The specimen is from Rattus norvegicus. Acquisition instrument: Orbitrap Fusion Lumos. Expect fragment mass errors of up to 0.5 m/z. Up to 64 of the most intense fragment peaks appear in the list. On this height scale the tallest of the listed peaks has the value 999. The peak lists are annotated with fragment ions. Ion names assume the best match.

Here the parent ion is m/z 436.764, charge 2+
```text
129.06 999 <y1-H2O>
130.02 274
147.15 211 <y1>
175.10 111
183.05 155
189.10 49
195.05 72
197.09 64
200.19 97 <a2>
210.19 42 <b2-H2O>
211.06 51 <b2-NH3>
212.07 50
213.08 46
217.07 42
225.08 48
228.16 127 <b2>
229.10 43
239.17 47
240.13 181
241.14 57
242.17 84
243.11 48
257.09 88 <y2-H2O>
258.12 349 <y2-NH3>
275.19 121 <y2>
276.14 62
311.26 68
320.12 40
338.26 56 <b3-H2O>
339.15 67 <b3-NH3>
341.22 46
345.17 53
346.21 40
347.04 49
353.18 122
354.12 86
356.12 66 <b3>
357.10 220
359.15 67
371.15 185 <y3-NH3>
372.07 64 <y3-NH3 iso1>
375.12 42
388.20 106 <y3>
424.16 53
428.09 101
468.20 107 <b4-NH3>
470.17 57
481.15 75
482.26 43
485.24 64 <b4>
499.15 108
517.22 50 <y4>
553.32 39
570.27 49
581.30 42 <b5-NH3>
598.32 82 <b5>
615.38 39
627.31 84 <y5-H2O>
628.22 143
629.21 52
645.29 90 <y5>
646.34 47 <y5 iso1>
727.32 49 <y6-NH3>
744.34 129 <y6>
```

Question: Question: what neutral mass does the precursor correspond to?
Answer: First m/z − 1.00728, then × 2: 871.513 Da.

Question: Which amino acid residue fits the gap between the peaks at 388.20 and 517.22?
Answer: It works out to 129.02, which fits glutamate (E) (residue mass 129.04).

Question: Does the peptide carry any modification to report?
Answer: The answer is no.

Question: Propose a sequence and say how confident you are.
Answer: KVQELQK (90%)

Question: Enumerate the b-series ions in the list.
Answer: b2, b3, b4 and b5.

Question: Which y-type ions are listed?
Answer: y1, y2, y3, y4, y5 and y6.

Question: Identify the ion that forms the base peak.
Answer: m/z 129.06 is identified as y1-H2O, representing the last residue (K), charge 1+ after loss of water.